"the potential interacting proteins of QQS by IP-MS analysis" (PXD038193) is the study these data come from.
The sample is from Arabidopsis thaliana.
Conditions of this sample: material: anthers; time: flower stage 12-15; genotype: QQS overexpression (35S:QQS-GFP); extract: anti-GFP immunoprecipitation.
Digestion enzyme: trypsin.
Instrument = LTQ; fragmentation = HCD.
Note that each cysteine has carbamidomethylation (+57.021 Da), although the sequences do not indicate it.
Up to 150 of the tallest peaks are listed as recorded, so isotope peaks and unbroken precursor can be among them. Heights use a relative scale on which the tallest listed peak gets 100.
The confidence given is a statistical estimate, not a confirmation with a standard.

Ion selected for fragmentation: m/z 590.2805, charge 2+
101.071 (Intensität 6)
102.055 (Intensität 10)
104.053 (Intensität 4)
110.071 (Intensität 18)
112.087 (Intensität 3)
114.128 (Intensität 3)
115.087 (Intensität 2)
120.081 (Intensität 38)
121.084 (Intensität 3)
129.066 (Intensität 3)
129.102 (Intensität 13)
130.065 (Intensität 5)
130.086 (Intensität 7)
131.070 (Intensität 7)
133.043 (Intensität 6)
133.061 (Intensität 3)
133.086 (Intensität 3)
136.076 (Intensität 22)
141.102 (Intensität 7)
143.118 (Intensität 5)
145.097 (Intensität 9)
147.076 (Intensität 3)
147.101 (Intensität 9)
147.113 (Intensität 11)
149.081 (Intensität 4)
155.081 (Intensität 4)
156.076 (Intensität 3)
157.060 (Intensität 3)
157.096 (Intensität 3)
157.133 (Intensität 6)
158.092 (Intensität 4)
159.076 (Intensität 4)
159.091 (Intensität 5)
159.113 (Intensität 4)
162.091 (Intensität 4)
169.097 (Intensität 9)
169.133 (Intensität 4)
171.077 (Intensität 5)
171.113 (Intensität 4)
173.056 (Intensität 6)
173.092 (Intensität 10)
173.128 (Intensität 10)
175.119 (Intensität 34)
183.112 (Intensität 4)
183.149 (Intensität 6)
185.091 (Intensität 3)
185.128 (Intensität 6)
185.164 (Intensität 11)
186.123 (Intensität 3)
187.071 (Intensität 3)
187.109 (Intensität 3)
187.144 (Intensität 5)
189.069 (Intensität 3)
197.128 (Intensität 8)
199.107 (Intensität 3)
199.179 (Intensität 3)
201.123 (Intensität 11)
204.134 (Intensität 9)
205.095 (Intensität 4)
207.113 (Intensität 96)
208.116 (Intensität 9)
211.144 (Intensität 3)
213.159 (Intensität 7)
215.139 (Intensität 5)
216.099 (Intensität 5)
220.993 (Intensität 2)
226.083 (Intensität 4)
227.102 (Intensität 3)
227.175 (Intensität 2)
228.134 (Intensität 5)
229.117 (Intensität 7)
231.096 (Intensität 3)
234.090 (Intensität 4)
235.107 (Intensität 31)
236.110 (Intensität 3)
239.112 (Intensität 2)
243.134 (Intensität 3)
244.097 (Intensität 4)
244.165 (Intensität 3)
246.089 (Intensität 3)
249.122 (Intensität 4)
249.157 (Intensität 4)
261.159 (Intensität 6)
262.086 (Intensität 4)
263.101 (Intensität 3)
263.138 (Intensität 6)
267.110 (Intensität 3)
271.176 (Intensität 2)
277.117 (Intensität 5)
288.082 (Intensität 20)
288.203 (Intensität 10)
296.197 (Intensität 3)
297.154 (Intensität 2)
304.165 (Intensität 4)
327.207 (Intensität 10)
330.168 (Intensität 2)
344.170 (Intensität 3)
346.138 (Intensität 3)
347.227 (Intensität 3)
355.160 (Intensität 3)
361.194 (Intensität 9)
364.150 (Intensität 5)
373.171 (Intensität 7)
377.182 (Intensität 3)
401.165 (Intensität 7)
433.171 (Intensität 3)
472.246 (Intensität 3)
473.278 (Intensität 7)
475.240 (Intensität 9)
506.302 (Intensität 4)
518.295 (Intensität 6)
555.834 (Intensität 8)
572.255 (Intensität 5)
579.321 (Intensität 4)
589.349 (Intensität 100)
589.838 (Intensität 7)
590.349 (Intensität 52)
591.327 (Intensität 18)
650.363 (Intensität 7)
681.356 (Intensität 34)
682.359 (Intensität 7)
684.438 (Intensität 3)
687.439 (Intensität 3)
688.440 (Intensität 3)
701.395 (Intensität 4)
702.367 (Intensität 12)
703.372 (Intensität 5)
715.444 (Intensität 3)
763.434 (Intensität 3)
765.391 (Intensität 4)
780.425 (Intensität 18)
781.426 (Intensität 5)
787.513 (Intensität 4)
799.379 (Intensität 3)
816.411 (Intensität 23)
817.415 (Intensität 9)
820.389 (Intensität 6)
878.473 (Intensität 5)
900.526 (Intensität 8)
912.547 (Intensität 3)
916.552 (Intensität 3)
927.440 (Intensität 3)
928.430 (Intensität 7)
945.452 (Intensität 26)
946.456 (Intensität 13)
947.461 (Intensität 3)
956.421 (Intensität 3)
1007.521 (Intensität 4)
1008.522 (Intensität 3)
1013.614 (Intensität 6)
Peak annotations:
175.119  y1 +R
361.194  y2 +W
475.240  y3 +N
702.367  y5 +LN
816.411  y6 +N
945.452  y7 +E
235.107  b2 +SF
364.150  b3 +E
158.092  y1-NH3
344.170  y2-NH3
572.255  y4-NH3
799.379  y6-NH3
927.440  y7-H2O
928.430  y7-NH3
346.138  b3-H2O
207.113  a2
102.055  immonium E
112.087  immonium R-NH3
120.081  immonium F
159.091  immonium W
121.084  immonium F M+1
208.116  a2 M+1
236.110  b2 M+1
703.372  y5 M+1
817.415  y6 M+1
946.456  y7 M+1
947.461  y7 M+2
Match: SFENLNNWR
P(correct): 99%
Error: -0.4 ppm
Share of listed intensity explained: 31%
Bonds covered: 6 of 8
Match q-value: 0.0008
Observed mass: 1178.546 Da
Order taken from the database: S1-F2, L5-N6